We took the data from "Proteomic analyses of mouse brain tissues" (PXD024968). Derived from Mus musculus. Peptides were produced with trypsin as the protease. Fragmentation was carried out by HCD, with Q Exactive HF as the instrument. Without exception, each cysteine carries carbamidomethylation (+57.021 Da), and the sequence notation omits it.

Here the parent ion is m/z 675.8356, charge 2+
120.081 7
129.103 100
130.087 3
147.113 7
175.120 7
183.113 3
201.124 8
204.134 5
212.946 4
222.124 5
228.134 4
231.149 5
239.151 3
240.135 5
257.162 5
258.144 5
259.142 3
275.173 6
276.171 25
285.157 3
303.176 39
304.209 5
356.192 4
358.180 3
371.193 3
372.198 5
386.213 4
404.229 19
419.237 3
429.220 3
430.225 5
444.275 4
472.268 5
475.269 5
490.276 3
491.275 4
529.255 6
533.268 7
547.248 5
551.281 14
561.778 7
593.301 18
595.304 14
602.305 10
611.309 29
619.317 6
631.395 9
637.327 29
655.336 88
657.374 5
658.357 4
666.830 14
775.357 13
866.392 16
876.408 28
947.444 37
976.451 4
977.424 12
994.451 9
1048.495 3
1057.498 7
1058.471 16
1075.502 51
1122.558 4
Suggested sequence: FKQATVEEDQR
Probability: 0.99
Precursor mass error: -0.7 ppm; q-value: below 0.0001; Source protein: Titin (Ttn, A2ASS6); Protein positions: 33768-33778; Species: Mus musculus; Observed mass: 1349.657 Da
Ions assigned:
ion	m/z
y9	1075.502
y2	303.176
y8	947.444
y7	876.408
b2	276.171
b3	404.229
y10-H2O++	593.301
y9-NH3	1058.471
p-H2O++	666.830
y6	775.357
y10++	602.305
int TV	201.124
Imm-F	120.081
y9-H2O	1057.498
y1	175.120
y9-H2O++	529.255
b6-H2O	657.374
y4	547.248
int KQ	257.162
b4	475.269
b6-NH3	658.357
b9	1048.495
b2-NH3	259.142
int TV-H2O	183.113